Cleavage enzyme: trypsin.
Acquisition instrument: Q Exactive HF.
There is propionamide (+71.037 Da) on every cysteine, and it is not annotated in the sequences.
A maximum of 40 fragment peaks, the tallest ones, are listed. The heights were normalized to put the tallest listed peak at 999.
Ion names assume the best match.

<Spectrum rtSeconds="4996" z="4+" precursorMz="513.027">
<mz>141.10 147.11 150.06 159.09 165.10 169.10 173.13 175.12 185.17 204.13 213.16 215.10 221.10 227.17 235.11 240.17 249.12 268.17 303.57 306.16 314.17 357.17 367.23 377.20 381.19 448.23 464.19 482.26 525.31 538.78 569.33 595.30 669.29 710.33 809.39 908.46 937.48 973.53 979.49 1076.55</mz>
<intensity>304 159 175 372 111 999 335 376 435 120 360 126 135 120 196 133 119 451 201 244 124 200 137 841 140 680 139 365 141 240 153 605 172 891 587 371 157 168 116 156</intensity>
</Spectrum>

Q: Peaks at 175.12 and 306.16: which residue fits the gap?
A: Gap of 131.04 observed, consistent with residue mass 131.04 for methionine (M).

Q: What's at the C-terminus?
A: Arginine [R].

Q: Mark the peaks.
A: y(1) (175.12), y(2) (306.16), y(3) (377.20), y(4) (448.23), y(5) (595.30), y(6) (710.33), y(7) (809.39), y(8) (908.46), y(9) (979.49), y(10) (1076.55), y(10)^2 (538.78), b(2) (213.16), b(5) (569.33), b(9) (973.53), a(2) (185.17), int. PA-28 (141.10), int. PA (169.10), int. VD (215.10), int. IL (227.17), int. FT (249.12), int. VPA (268.17), int. VVD (314.17), int. LQD (357.17), int. VPAV (367.23), int. PAVVD (482.26)

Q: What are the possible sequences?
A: VILQDFTGVPAVVDFAAMR
ID confidence: almost certain, 99%

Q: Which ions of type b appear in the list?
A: b2, b5 and b9.

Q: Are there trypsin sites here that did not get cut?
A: None.

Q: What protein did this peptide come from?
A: Cytoplasmic aconitate hydratase (ACO1, Q0VCU1), residues 83 to 101.